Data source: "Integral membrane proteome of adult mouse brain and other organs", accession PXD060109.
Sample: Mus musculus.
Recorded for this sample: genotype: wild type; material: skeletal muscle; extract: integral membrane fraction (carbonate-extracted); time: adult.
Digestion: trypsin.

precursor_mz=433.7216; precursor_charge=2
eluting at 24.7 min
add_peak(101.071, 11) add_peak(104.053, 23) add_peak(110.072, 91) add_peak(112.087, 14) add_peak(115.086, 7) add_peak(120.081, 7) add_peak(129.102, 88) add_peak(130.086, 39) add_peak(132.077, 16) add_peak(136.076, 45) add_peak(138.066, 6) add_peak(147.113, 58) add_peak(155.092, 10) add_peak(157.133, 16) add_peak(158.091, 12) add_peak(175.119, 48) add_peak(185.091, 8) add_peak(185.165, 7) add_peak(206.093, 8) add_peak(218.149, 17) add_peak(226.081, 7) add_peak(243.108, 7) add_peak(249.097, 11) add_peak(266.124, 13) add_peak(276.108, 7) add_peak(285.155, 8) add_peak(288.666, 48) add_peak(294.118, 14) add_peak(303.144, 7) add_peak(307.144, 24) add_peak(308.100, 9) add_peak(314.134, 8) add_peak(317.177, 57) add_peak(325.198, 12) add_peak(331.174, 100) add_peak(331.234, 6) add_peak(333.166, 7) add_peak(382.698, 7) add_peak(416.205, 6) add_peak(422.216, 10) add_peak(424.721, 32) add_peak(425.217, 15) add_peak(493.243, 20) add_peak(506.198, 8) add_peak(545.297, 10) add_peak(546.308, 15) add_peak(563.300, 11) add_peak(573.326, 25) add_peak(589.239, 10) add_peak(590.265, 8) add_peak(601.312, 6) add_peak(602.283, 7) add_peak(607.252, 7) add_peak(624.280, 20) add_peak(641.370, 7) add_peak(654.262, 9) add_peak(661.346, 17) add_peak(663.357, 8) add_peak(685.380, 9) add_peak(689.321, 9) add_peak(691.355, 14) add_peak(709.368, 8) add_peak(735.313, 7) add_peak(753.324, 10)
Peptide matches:
#1 [Formyl]-QHPDTLK [0.40]
#2 [Formyl]-QHPDTIK [0.40]
The I/L forms fit the peaks equally well.
Peak assignments, taking the likeliest candidate: 101.071 imm Q, 110.072 imm H, 129.102 y(1)-H2O, 130.086 y(1)-NH3, 147.113 y(1), 266.124 a(2), 276.108 b(2)-H2O, 294.118 b(2), 314.134 int. PDT, 424.721 precursor-H2O^2, 425.217 precursor-NH3^2, 506.198 b(4), 573.326 y(5), 589.239 b(5)-H2O, 607.252 b(5)